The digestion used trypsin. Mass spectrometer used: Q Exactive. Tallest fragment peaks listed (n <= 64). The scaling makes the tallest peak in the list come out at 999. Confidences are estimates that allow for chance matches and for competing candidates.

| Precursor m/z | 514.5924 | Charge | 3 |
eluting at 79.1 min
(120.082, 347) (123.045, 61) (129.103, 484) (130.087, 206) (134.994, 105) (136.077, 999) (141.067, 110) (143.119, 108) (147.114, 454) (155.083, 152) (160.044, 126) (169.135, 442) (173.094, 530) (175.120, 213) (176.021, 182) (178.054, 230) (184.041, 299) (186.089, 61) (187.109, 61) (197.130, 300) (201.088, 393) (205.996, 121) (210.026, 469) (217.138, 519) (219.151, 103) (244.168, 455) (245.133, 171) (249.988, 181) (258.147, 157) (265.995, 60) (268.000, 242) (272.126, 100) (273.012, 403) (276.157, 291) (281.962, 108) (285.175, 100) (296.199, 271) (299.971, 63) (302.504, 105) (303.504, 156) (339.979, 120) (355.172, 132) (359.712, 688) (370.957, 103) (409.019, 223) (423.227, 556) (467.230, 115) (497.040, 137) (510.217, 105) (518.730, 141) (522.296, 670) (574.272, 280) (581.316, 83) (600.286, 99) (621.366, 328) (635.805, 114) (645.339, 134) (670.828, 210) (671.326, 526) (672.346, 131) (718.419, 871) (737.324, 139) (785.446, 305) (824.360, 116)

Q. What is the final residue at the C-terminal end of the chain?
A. K (lysine).

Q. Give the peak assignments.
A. y(1) 147.114 | y(2) 276.157 | y(3) 423.227 | y(4) 522.296 | y(5) 621.366 | y(6) 718.419 | y(6)(2+) 359.712 | b(2) 186.089 | b(5) 574.272 | b(7) 824.360 | y(1)-H2O 129.103 | y(1)-NH3 130.087 | y(2)-H2O 258.147 | int(PVV) 296.199 | immonium F 120.082 | immonium Y 136.077

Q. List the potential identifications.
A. ANKMEYSPVVFEK (confidence 99%)

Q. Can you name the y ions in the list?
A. y1, y2, y3, y4, y5 and y6.